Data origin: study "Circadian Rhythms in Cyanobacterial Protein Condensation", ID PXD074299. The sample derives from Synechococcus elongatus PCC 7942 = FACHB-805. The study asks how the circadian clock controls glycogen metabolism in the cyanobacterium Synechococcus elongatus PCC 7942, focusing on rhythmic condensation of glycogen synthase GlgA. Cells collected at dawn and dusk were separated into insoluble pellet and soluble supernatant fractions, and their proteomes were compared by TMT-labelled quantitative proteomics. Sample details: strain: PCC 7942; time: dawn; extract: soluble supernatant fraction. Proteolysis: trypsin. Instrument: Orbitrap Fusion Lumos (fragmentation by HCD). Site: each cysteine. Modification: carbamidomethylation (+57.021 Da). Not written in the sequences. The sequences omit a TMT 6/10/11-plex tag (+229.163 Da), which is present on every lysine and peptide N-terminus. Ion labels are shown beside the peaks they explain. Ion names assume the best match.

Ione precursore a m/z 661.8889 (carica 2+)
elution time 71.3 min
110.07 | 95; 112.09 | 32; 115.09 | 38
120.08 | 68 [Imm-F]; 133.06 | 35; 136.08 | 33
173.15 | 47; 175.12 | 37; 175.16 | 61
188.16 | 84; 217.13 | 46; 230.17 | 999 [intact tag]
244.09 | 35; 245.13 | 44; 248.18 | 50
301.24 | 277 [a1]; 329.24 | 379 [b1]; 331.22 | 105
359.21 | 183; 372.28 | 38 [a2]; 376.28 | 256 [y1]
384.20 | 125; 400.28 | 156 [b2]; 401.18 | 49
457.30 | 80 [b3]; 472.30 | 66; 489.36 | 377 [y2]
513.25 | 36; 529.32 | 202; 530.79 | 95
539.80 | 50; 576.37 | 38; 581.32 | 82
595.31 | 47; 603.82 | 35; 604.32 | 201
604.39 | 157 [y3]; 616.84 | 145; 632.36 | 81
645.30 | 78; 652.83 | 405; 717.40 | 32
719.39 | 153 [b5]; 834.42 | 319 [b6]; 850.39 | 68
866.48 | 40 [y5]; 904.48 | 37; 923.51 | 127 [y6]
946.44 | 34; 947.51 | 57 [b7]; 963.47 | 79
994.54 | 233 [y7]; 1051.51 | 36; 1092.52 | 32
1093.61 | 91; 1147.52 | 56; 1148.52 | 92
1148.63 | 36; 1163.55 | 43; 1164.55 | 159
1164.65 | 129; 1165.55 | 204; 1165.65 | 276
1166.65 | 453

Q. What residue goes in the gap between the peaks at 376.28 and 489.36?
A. Gap: 113.08 | Match: leucine or isoleucine (L/I) | Residue mass: 113.08

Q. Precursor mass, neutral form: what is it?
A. With 1.00728 as the proton mass, (m/z − 1.00728) × 2 = 1321.763 Da.

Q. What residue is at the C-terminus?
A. K, that is, lysine.

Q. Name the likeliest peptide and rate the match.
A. {"VAGFDN(+0.98)IK": "very strong"}

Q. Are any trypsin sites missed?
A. Missed cleavages: none.

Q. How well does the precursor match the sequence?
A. Compared with the calculated m/z (661.8897), the error amounts to -1.1 ppm.